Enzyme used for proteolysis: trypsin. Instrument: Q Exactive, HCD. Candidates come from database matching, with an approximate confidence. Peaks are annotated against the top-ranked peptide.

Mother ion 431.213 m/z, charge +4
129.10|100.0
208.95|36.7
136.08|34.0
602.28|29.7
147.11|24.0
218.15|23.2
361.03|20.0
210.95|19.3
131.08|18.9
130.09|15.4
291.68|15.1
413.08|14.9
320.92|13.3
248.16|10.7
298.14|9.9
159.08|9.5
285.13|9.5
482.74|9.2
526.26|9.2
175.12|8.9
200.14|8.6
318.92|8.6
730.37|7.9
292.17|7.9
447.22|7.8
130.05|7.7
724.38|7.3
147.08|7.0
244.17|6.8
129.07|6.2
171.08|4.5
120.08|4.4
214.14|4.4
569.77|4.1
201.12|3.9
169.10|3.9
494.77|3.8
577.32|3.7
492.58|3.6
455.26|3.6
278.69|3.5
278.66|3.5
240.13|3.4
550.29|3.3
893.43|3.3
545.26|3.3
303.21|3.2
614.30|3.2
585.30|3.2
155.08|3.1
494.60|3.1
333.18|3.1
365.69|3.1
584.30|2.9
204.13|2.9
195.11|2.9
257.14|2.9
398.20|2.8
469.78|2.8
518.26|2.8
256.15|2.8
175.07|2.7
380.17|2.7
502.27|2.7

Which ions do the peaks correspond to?
129.10 y1-H2O | 130.09 y1-NH3 | 131.08 a2 | 136.08 Y immonium | 147.11 y1 | 159.08 b2 | 200.14 y2-H2O | 201.12 y2-NH3 | 218.15 y2 | 298.14 internal-PAE | 333.18 y3 | 365.69 y7++ | 398.20 internal-KGPD | 447.22 y8++ | 455.26 b5 | 482.74 y9++ | 526.26 y10++ | 545.26 y5 | 569.77 y11++ | 584.30 b6 | 602.28 y6 | 730.37 y7 | 893.43 y8

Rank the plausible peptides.
SAKPAESSAYKGPDDAK 0.99

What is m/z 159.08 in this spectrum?
m/z 159.08 corresponds to b2, i.e. the first 2 residues (SA), charge 1+.

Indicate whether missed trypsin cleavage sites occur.
Yes: after K11 (1 in all).